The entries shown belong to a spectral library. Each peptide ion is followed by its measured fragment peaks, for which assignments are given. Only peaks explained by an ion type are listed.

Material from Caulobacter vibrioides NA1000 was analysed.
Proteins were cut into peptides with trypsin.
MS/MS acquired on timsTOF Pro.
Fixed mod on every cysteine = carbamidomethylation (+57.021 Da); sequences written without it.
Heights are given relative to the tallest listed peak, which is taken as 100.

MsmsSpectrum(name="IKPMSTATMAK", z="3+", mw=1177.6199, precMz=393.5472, peaks=[
    (218.15, 18, "y(2)"),
    (316.13, 38, "int PMS"),
    (450.24, 100, "y(4)"),
    (460.72, 17, "y(9)-17^2"),
    (503.26, 23, "y(5)-18"),
    (521.27, 69, "y(5)"),
    (604.31, 18, "y(6)-18"),
    (622.32, 40, "y(6)"),
    (709.35, 32, "y(7)")
])
Certainty: 0.99

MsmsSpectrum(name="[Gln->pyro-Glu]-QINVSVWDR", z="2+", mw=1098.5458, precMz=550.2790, peaks=[
    (197.13, 2, "a(2)"),
    (225.12, 2, "b(2)"),
    (302.11, 1, "int WD"),
    (339.17, 31, "b(3)"),
    (410.24, 21, "a(4)"),
    (438.23, 7, "b(4)"),
    (459.20, 2, "y(3)-17"),
    (476.22, 31, "y(3)"),
    (525.27, 12, "b(5)"),
    (541.77, 1, "precursor-17^2"),
    (558.26, 3, "y(4)-17"),
    (575.29, 25, "y(4)"),
    (606.32, 2, "b(6)-18"),
    (644.32, 4, "y(5)-18"),
    (662.33, 100, "y(5)"),
    (744.38, 1, "y(6)-17"),
    (761.39, 18, "y(6)"),
    (875.43, 5, "y(7)"),
    (925.44, 1, "b(8)")
])
Certainty: 0.99